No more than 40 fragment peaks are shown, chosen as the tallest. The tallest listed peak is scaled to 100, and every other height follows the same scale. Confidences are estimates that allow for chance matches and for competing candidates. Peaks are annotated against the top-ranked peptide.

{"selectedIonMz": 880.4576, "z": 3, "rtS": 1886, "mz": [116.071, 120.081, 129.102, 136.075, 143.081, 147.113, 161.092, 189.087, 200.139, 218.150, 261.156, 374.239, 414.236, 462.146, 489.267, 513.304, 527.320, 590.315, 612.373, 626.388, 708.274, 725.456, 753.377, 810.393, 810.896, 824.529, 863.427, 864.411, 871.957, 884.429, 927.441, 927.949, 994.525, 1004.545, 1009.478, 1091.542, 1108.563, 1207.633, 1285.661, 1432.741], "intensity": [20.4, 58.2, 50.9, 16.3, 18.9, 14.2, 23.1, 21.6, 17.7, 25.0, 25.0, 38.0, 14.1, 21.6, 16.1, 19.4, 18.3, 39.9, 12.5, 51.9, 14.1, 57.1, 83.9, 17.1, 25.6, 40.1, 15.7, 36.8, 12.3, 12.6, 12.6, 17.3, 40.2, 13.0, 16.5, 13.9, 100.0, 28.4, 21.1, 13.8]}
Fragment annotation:
147.11	y1+ +K
218.15	y2+ +A
374.24	y4+ +GV
489.27	y5+ +D
590.32	y6+ +T
753.38	y7+ +Y
994.53	y9+ +IQ
1108.56	y10+ +N
1207.63	y11+ +V
527.32	b5+
626.39	b6+ +V
725.46	b7+ +V
824.53	b8+ +V
1285.66	b13+
1432.74	b14+ +F
129.10	y1-H2O+
200.14	y2-H2O+
863.43	y8-H2O+
864.41	y8-NH3+
1091.54	y10-NH3+
414.24	internal KDAV
120.08	immonium F
136.08	immonium Y
Sequence: VLKDAVVVSSGDDFVNIQYTDGVAK
Probability: 99%
Modified residues: none
Monoisotopic mass: 2638.3490 Da
Intensity explained: 73%
Backbone bonds with an ion: 14 of 24
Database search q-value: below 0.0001
Protein's organism: Akkermansia muciniphila
Neutral mass: 2638.351 Da

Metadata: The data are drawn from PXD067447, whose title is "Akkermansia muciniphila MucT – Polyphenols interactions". The biological source of the sample is Akkermansia muciniphila ATCC BAA-835. Sample details: strain: MucT (ATCC BAA-835); material: cells; medium: basal medium; treatment: vehicle control; time: 21 h. Digestion enzyme: trypsin. Peptides were fragmented with HCD and the spectra were recorded on Orbitrap Exploris 480.